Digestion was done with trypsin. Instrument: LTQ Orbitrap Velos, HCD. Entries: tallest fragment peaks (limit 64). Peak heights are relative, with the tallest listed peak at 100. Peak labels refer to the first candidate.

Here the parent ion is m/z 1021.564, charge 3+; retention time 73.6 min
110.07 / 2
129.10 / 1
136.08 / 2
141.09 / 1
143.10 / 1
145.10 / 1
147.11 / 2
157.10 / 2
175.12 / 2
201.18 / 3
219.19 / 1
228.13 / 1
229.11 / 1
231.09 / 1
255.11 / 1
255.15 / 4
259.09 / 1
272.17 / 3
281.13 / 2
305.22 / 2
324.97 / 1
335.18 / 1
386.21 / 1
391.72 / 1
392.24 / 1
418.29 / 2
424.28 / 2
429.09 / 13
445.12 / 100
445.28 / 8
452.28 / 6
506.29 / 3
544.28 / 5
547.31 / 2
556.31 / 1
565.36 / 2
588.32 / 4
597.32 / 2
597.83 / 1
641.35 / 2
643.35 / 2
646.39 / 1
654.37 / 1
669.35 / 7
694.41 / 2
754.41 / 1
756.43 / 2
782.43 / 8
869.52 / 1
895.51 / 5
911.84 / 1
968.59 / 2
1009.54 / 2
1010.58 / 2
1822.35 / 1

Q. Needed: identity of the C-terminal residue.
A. R, arginine.

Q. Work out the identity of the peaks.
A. y1 +R at 175.12; y2 +P at 272.17; y3 +N at 386.21; y5 +GT at 544.28; y6 +V at 643.35; y7 +L at 756.43; y8 +L at 869.52; y9 +V at 968.59; b1 +[iTRAQ8plex]-S at 392.24; b2 +N at 506.29; b3 +Y at 669.35; b4 +L at 782.43; b5 +L at 895.51; b6 +N at 1009.54; y2-NH3 at 255.15; a3 at 641.35; AGV internal at 228.13; imm(Y) at 136.08; intact tag at 305.22

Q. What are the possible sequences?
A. [iTRAQ8plex]-SNYLLNTTIAGVEEADVVLLVGTNPR (confidence 99%)

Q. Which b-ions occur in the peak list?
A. b1, b2, b3, b4, b5 and b6.